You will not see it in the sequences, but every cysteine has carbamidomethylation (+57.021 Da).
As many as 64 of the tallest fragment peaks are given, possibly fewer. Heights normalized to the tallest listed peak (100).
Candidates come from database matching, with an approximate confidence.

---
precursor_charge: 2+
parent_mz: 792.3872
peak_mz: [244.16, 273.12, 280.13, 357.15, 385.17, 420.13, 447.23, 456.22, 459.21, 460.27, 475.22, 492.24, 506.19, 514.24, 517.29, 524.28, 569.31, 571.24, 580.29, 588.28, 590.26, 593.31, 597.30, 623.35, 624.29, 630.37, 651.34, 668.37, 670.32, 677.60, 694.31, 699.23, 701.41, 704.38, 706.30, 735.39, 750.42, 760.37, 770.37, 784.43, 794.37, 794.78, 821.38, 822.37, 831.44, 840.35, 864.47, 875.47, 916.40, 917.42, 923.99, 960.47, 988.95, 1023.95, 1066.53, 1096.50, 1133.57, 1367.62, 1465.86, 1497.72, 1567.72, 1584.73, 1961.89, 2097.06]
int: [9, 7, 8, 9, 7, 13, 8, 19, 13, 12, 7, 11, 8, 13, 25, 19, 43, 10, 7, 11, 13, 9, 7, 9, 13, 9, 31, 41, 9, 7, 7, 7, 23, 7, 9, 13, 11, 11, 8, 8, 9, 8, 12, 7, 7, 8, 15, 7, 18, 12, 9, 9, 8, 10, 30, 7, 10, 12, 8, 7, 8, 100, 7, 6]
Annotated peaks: 569.31 b5 | 668.37 b6 | 651.34 b6-NH3 | 456.22 b4 | 916.40 y8 | 624.29 y6 | 357.15 internal-NQN | 960.47 b8 | 280.13 y2 | 831.44 b7
Leading candidate: VNQNLVYESGSLNF, probable
PTMs: none
Error: -1.8 ppm
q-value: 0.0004
From protein: Apolipoprotein B-100 (APOB, P04114)
Location: 2970-2983
Organism: Homo sapiens
Specificity: one end was not made by the enzyme

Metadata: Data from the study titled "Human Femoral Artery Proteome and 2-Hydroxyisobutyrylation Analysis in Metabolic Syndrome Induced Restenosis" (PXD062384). Sample organism: Homo sapiens. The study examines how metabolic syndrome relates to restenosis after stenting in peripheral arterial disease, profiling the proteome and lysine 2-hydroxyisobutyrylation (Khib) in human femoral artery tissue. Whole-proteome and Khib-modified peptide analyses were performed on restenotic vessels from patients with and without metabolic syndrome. Proteolytic enzyme: trypsin. Instrument = timsTOF Pro. Fragments with a clear isotope pattern were recalculated as singly charged ions.